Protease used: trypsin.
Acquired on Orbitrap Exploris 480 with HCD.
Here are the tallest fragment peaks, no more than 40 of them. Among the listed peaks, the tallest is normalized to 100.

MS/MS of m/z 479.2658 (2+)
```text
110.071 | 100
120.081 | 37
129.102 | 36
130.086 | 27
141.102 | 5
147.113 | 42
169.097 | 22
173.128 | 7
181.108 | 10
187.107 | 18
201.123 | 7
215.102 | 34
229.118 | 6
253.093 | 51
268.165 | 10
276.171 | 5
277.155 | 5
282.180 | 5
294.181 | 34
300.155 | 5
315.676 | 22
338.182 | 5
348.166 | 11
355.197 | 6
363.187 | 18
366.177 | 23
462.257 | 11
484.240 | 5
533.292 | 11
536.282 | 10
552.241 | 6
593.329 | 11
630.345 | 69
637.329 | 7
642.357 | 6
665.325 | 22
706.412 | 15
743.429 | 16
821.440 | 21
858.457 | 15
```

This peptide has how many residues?
Residues: 9.

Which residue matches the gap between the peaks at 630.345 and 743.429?
The residue matching the gap of 113.084 is leucine or isoleucine (L/I), residue mass 113.084.

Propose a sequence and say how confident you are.
* VDLPAVSEK, very high, 99%

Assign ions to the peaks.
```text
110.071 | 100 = ?
120.081 | 37 = ?
129.102 | 36 = y1-H2O
130.086 | 27 = y1-NH3
141.102 | 5 = ?
147.113 | 42 = y1
169.097 | 22 = ?
173.128 | 7 = ?
181.108 | 10 = ?
187.107 | 18 = a2
201.123 | 7 = ?
215.102 | 34 = b2
229.118 | 6 = ?
253.093 | 51 = ?
268.165 | 10 = internal PAV
276.171 | 5 = ?
277.155 | 5 = ?
282.180 | 5 = internal LPA
294.181 | 34 = ?
300.155 | 5 = ?
315.676 | 22 = y6^2
338.182 | 5 = ?
348.166 | 11 = ?
355.197 | 6 = internal PAVS
363.187 | 18 = y3
366.177 | 23 = ?
462.257 | 11 = y4
484.240 | 5 = internal PAVSE
533.292 | 11 = y5
536.282 | 10 = ?
552.241 | 6 = ?
593.329 | 11 = ?
630.345 | 69 = y6
637.329 | 7 = ?
642.357 | 6 = ?
665.325 | 22 = ?
706.412 | 15 = ?
743.429 | 16 = y7
821.440 | 21 = ?
858.457 | 15 = y8
```

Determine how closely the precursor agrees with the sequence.
By calculation the m/z is 479.2662, which means an error of -0.8 ppm.

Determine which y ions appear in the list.
y1, y3, y4, y5, y6, y7 and y8.

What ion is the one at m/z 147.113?
The peak at m/z 147.113 belongs to y1, i.e. the last residue (K), charge 1+.

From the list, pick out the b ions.
b2.